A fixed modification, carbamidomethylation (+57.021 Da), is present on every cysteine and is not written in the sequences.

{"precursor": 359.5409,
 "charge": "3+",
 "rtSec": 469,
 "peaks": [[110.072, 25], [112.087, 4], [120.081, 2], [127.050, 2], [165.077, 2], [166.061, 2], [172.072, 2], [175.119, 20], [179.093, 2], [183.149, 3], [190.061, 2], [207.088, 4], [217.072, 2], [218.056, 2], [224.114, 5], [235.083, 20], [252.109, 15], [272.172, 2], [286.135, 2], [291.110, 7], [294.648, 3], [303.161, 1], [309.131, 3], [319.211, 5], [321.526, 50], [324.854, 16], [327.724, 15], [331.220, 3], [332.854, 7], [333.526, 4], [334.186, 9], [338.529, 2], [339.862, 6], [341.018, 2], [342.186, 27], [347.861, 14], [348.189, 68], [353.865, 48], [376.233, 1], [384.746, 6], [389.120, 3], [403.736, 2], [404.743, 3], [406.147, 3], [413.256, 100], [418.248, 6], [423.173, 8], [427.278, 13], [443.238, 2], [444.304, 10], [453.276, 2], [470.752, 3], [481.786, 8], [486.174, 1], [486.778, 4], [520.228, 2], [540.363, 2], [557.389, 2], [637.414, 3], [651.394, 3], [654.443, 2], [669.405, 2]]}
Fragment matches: y1 +R 175.119, y2 +R 331.220, y3 +I 444.304, y4 +I 557.389, y5 +P 654.443, y5++ 327.724, y6++ +N 384.746, y7++ +G 413.256, y8++ +H 481.786, y8+++ 321.526, b2 +NH 252.109, b3 +G 309.131, b4 +N 423.173, b5 +P 520.228, y3-NH3 427.278, y4-NH3 540.363, y5-NH3 637.414, y5-NH3++ 319.211, y6-NH3++ 376.233, y7-NH3++ 404.743, b2-NH3 235.083, b4-NH3 406.147, b8-NH3++ 443.238, a2 224.114, p-NH3+++ 353.865, int. GN 172.072, imm(H) 110.072, imm(R-NH3) 112.087
Shortlist:
- NHGNPIIRR [0.99]
Modifications: none; Formula: C45H77N19O12; Bond coverage: 8 of 8; Protein match: F-box only protein 11 (FBXO11, Q86XK2); Protein positions: 440-448; Neutral mass: 1075.601 Da

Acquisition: The sample under study is from Homo sapiens. Recorded for this sample: strain: U2OS; material: cells; method: Q Exactive HF; fraction: F6. The enzyme used for digestion was trypsin. MS/MS fragmentation: HCD.